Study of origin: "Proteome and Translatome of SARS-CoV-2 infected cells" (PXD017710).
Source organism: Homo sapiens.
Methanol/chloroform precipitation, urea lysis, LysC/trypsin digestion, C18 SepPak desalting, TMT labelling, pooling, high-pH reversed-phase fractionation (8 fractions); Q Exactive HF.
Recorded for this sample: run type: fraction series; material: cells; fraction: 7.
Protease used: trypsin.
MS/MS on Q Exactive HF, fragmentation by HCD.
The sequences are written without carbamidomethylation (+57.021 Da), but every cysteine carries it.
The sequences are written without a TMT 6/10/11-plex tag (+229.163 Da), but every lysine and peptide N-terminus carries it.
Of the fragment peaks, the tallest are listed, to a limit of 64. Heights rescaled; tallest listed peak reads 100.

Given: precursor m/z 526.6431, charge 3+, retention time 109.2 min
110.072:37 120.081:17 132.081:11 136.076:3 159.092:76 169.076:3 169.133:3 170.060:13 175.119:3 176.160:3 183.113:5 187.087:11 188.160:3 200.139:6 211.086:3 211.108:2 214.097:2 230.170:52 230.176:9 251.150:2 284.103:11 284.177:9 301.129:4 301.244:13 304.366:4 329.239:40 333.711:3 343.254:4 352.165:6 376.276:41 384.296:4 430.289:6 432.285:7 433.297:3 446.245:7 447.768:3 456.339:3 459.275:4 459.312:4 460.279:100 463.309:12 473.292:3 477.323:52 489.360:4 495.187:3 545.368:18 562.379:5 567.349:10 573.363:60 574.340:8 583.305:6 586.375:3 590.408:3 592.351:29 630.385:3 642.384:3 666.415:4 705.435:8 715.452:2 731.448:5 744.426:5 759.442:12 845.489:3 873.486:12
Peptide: VMIWNLDTK (0.99)
Mods: only the fixed ones
Elemental formula: C67[13C]8H122N14[15N]2O18S
Matched intensity: 67%
Cleavages seen: 8 of 8
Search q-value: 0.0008
From protein: Coronin-2A (CORO2A, Q92828)
Residues: 157-165
Species: Homo sapiens
Observed mass: 1576.907 Da
Residues the ladder does not order: none
Assignments: imm(W) (159.092); tag ion (230.170); int(WN) (301.129); a1 (301.244); b1 (329.239); y1 (376.276); a2 (432.285); y2-H2O (459.312); b2 (460.279); y2 (477.323); a3 (545.368); b3 (573.363); y3-H2O (574.340); y3 (592.351); y4 (705.435); a4 (731.448); b4 (759.442); a5 (845.489); b5 (873.486)